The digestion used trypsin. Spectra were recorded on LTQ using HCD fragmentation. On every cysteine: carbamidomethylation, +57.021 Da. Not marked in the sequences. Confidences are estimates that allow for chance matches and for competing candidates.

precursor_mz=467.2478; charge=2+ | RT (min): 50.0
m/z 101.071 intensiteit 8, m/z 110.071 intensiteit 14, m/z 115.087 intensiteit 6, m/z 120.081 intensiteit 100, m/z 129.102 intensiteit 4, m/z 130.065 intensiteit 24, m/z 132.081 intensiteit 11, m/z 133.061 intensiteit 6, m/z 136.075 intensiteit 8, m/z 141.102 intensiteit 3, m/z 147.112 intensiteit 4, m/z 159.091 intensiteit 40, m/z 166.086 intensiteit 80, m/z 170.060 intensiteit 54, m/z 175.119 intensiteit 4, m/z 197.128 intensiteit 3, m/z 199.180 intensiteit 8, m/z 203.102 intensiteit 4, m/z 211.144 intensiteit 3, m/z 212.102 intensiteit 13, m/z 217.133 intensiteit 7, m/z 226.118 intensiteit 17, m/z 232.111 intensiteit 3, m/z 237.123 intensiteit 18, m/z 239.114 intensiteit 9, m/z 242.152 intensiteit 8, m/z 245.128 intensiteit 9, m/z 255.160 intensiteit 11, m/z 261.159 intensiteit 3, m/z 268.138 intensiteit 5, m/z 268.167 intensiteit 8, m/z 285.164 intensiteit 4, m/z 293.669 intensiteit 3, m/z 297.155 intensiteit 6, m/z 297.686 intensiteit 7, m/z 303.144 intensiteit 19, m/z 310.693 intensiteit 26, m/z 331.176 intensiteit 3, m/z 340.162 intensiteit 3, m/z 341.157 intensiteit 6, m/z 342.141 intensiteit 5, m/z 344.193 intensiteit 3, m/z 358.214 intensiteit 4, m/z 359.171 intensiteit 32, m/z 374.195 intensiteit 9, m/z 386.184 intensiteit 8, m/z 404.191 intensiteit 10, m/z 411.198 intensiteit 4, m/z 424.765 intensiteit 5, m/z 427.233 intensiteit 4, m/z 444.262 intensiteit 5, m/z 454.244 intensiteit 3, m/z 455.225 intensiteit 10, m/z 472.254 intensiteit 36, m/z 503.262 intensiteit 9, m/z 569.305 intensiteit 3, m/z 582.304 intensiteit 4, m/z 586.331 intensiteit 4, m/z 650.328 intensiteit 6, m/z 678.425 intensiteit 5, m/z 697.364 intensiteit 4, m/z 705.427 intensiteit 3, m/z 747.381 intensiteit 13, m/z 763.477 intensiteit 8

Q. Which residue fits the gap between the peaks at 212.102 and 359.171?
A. Spacing 147.069 -> phenylalanine (F), residue mass 147.068.

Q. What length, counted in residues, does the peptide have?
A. Length: 8 residues.

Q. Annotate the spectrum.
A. 166.086 is y_1 +F, 237.123 is y_2 +A, 212.102 is b_2 +NP, 359.171 is b_3 +F, 472.254 is b_4 +L, 569.305 is b_5 +P, 697.364 is b_6 +Q, 341.157 is b_3-18, 342.141 is b_3-17, 454.244 is b_4-18, 455.225 is b_4-17, 331.176 is a_3, 444.262 is a_4, 211.144 is int LP, 217.133 is int PF-28, 226.118 is int PQ, 245.128 is int PF, 261.159 is int FL, 297.155 is int PQA, 358.214 is int PFL, 101.071 is imm(Q), 120.081 is imm(F)

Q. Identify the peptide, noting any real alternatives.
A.
* NPFLPQAF - 0.99